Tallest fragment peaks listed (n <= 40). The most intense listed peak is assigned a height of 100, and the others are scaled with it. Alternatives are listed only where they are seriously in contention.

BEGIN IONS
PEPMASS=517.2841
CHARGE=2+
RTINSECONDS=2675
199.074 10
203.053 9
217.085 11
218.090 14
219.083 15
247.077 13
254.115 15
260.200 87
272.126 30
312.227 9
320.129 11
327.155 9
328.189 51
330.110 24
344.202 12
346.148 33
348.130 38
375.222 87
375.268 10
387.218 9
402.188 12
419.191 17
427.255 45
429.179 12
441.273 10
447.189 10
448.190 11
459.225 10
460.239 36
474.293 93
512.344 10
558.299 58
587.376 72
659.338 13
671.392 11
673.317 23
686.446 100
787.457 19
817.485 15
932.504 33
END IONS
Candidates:
  TN[+0.9840]MVIVDIK	99%
Modifications: deamidation on N2
Monoisotopic mass: 1032.5525 Da
Cleavages seen: 7 of 8
Measured neutral mass: 1032.554 Da
Order taken from the database: I8-K9
Labelled peaks: 199.074 -> b2-18, 217.085 -> b2, 247.077 -> int. N[+0.9840]M, 260.200 -> y2, 312.227 -> int. VIV, 320.129 -> a3, 328.189 -> int. IVD, 330.110 -> b3-18, 344.202 -> int. MVI, 375.222 -> y3, 427.255 -> int. VIVD, 429.179 -> b4-18, 441.273 -> int. IVDI, 447.189 -> b4, 459.225 -> int. N[+0.9840]MVI, 474.293 -> y4, 587.376 -> y5, 659.338 -> b6, 686.446 -> y6, 817.485 -> y7, 932.504 -> y8

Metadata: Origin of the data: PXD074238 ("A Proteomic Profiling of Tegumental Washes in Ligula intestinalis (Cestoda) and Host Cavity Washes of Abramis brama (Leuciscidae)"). The study characterises the host–parasite interface between Ligula intestinalis plerocercoids and their fish host, the common bream. Proteomes of tegumental washes from the parasite surface and of body cavity washes from infected and uninfected bream were compared, with each sample run in duplicate. Sample conditions: extract: PBS wash with protease inhibitors. Peptides were produced with trypsin as the protease. What were the spectra measured on? timsTOF Pro.